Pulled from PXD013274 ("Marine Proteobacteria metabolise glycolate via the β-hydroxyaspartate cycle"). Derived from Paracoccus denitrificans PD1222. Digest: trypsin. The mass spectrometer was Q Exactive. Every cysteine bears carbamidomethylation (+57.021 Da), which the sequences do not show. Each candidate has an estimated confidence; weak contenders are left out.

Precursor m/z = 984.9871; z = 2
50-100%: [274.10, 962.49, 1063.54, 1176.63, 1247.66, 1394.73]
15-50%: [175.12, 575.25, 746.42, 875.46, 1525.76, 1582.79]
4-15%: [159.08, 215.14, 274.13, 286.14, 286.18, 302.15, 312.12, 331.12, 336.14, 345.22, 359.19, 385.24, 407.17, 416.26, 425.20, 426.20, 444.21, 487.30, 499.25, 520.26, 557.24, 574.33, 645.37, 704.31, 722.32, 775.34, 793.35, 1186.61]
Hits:
1. TGDIGMFALTSETASAAGIR | confident
Mods: none; Molecular formula: C83H137N23O30S; Monoisotopic mass: 1967.9622 Da; Precursor error: -1.3 ppm; Bond coverage: 17 of 19; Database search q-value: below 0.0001; Species: Paracoccus denitrificans; Neutral mass: 1967.960 Da
Annotation: 159.08 = b2; 175.12 = y1; 215.14 = internal LT; 274.10 = b3; 286.14 = internal GDI; 286.18 = internal ALT; 302.15 = internal IGM; 336.14 = internal GMF; 345.22 = y3; 407.17 = internal GMFA; 416.26 = y4; 426.20 = b5-H2O; 444.21 = b5; 487.30 = y5; 557.24 = b6-H2O; 574.33 = y6; 575.25 = b6; 645.37 = y7; 704.31 = b7-H2O; 722.32 = b7; 746.42 = y8; 775.34 = b8-H2O; 793.35 = b8; 875.46 = y9; 962.49 = y10; 1063.54 = y11; 1176.63 = y12; 1247.66 = y13; 1394.73 = y14; 1525.76 = y15; 1582.79 = y16